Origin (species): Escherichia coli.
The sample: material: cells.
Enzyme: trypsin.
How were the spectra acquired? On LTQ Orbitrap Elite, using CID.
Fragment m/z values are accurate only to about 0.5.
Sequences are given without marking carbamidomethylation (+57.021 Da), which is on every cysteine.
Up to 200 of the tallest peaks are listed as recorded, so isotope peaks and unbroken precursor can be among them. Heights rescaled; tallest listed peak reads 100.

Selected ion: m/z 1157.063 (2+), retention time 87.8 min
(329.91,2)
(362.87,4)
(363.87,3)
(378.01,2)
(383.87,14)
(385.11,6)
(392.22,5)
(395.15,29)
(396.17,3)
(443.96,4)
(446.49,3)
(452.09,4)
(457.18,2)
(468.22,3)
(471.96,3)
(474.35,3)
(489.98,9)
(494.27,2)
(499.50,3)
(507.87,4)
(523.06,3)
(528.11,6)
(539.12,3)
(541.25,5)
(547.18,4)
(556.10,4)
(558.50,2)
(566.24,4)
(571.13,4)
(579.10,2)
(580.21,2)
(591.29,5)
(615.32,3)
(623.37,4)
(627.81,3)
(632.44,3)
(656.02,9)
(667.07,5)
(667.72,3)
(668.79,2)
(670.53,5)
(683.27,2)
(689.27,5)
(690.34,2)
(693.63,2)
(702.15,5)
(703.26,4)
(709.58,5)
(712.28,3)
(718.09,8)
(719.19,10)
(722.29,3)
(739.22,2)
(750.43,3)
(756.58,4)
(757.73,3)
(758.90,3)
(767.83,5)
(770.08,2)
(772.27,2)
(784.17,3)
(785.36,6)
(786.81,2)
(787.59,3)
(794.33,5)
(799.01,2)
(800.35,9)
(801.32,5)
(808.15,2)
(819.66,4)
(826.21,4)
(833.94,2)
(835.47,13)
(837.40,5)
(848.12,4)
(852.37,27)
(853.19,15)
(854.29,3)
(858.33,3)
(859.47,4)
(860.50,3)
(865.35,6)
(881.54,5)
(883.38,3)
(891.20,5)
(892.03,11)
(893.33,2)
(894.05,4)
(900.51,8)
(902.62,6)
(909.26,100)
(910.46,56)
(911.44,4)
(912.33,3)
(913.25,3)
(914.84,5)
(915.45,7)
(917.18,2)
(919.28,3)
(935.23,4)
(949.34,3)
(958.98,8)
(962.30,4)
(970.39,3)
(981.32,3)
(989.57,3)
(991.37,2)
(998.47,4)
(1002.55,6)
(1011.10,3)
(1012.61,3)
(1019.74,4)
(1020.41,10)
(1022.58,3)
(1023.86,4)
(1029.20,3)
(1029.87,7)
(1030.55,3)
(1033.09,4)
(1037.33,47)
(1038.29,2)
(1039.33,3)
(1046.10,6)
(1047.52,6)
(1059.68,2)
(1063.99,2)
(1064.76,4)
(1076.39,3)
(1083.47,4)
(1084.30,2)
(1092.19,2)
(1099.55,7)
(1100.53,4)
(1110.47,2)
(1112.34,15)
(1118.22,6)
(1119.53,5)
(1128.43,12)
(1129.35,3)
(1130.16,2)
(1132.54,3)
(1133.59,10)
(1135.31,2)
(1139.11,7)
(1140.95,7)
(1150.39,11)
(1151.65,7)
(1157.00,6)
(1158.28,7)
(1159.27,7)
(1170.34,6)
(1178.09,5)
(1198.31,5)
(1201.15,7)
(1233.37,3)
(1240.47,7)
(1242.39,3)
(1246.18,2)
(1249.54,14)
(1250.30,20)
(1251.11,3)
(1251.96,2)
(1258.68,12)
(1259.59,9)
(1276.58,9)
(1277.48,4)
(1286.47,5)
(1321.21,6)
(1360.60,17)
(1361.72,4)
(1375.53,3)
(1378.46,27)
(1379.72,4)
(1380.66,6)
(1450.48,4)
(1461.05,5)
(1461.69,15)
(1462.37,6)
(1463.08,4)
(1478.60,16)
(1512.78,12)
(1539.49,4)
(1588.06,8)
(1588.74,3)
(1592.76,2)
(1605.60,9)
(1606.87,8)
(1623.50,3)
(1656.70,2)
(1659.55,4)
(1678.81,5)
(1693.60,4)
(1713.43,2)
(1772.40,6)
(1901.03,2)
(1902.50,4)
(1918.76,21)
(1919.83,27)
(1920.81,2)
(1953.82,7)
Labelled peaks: 909.26 y9; 1037.33 y10; 395.15 y3; 852.37 y8; 1919.83 b18 iso1; 1378.46 y13; 1918.76 b18; 1360.60 y13-H2O; 853.19 y8 iso1; 1461.69 b13; 1249.54 y12; 1150.39 y11; 1020.41 y10-NH3; 1276.58 b11; 1605.60 y15; 935.23 b8; 1361.72 y13-H2O iso1; 1277.48 b11 iso1; 396.17 y3 iso1; 579.10 b5; 1038.29 y10 iso1; 378.01 y3-NH3; 917.18 b8-H2O
Interpretation: DTFNTEQVEVIKGPSGTDYGR (confidence 99%)
Mods: none | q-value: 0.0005 | Protein match: Catecholate siderophore receptor Fiu (fiu, Q8X7W7) | Measured neutral mass: 2312.111 Da